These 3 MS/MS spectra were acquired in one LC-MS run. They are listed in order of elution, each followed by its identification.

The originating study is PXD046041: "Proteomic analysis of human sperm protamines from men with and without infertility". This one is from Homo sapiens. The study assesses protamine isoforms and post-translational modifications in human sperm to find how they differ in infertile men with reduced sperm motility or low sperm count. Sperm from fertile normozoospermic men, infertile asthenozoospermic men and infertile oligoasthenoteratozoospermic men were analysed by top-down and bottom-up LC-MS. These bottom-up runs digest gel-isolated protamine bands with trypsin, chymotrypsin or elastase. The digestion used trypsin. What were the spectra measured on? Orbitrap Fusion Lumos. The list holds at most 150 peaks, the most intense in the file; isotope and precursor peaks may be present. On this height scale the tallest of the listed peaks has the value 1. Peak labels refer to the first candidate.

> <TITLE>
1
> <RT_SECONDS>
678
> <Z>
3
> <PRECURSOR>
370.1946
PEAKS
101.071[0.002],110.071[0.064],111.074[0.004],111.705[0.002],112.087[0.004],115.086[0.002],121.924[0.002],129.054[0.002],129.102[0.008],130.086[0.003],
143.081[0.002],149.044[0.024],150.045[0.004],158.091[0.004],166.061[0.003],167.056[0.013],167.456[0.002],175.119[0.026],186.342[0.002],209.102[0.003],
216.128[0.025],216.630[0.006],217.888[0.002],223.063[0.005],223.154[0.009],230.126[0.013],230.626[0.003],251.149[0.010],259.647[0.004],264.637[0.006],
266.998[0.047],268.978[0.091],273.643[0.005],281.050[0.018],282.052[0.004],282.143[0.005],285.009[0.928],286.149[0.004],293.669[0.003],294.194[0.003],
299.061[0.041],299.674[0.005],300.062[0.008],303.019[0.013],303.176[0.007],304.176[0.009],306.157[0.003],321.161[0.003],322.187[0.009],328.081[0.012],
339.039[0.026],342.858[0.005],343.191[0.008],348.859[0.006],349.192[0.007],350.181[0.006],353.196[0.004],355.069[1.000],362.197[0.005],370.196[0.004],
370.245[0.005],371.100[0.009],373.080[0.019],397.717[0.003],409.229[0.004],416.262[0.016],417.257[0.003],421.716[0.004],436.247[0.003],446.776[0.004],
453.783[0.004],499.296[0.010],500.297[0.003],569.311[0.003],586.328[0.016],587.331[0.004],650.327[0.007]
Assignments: 101.071: immonium Q, 110.071: immonium H, 111.074: immonium H isotope, 112.087: immonium R-NH3, 158.091: y1-NH3, 175.119: y1, 223.154: a2, 230.126: b4++, 230.626: b4++ isotope, 251.149: b2, 264.637: b5-H2O++, 273.643: b5++, 286.149: y2-NH3, 294.194: a3, 303.176: y2, 304.176: b3-H2O, 322.187: b3, 348.859: parent-CH4SO+++, 349.192: parent-CH4SO+++ isotope, 370.196: parent+++, 416.262: y3, 499.296: y4-CH4SO, 500.297: y4-CH4SO isotope, 586.328: y5-CH4SO, 587.331: y5-CH4SO isotope, 650.327: y5
Sequences that fit: {"HLAHSM[+15.9949]LQR": "90%"}
PTMs: oxidation on M6

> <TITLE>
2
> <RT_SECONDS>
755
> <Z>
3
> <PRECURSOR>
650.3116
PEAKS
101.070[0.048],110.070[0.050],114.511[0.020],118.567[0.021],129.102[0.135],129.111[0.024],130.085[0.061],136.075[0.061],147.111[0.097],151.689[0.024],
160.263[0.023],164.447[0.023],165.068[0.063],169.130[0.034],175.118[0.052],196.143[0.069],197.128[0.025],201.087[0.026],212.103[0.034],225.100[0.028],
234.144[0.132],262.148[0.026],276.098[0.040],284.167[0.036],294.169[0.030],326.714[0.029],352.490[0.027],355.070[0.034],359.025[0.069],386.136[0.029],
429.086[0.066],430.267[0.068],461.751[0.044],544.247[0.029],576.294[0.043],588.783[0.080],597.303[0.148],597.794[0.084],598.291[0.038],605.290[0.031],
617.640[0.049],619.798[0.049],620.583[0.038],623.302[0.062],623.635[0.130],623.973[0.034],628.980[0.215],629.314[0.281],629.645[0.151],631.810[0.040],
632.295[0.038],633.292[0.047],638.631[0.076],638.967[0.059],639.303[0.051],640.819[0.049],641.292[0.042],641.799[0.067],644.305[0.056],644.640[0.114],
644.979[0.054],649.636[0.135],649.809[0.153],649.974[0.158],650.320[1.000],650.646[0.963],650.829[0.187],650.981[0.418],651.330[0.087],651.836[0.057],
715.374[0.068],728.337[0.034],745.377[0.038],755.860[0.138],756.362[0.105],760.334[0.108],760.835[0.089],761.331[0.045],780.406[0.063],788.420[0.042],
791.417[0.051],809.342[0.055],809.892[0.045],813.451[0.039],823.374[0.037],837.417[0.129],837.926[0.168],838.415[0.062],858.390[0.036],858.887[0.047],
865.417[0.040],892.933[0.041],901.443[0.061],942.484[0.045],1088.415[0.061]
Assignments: 101.070: immonium Q, 129.102: y1-H2O, 130.085: y1-NH3, 147.111: y1, 212.103: b2-CH4SO, 234.144: y2, 276.098: b2, 430.267: y4, 628.980: parent-CH4SO+++, 629.314: parent-CH4SO+++ isotope, 629.645: parent-CH4SO+++ 2nd isotope, 644.305: parent-H2O+++, 644.640: parent-NH3+++, 644.979: parent-NH3+++ isotope, 715.374: y12++, 760.334: b12++, 760.835: b12++ isotope, 761.331: b12++ 2nd isotope, 788.420: y7, 837.417: y14++, 858.390: b14++, 858.887: b14++ isotope, 892.933: y15-NH3++, 901.443: y15++
Sequences that fit: {"M[+15.9949]QDEKLRDETEQPVSK": "90%"}
PTMs: oxidation on M1

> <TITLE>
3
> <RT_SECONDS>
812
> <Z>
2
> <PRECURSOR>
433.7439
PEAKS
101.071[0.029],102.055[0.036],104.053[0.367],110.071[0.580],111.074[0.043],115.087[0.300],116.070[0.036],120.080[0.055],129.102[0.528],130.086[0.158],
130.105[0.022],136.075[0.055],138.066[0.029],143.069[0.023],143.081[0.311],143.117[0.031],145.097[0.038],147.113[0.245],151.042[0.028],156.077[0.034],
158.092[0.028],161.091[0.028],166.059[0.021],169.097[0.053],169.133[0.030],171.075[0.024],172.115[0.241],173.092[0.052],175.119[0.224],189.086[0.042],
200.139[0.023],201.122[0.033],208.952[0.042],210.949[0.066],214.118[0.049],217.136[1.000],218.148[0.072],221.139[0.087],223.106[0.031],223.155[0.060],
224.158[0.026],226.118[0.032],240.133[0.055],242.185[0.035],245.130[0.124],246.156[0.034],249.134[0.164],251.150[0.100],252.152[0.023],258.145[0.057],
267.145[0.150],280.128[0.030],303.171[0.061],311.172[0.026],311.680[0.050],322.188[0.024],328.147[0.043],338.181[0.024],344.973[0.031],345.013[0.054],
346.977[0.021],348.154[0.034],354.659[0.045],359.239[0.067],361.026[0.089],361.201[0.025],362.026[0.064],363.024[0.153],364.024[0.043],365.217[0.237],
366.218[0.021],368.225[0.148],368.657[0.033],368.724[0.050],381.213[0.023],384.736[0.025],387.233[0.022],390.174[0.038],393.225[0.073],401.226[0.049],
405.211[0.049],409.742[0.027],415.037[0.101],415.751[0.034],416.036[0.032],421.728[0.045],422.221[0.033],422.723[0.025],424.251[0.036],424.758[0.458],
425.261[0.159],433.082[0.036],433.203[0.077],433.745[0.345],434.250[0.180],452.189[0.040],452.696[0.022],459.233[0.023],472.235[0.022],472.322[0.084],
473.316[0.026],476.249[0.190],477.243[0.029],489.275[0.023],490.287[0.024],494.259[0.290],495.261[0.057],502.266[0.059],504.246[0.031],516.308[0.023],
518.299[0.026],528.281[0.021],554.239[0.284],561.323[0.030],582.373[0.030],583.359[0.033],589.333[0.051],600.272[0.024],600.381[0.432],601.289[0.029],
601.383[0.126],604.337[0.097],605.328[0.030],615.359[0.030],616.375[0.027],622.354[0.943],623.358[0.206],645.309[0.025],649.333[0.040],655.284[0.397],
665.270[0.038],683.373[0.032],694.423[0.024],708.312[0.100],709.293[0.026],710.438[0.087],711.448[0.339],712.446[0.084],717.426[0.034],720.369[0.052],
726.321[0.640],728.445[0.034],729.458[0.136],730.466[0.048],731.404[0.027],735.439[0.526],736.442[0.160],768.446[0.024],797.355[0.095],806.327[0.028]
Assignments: 102.055: immonium E, 104.053: immonium M, 120.080: immonium F, 129.102: y1-H2O, 130.086: y1-NH3, 130.105: y1-H2O isotope, 147.113: y1, 200.139: y2-H2O, 201.122: y2-NH3, 217.136: a2, 218.148: y2, 245.130: b2, 303.171: y5-NH3++, 311.680: y5++, 348.154: internal EFA, 365.217: y3, 366.218: y3 isotope, 368.225: y6++, 368.724: y6++ isotope, 405.211: internal KEF, 433.745: parent++, 434.250: parent++ isotope, 476.249: y4-H2O, 494.259: y4, 495.261: y4 isotope, 502.266: b4, 518.299: internal LKEF, 604.337: y5-H2O, 605.328: y5-NH3, 622.354: y5, 623.358: y5 isotope, 649.333: b5, 717.426: y6-H2O, 720.369: b6, 735.439: y6, 736.442: y6 isotope
Sequences that fit: {"MLKEFAK": "99%"}
PTMs: none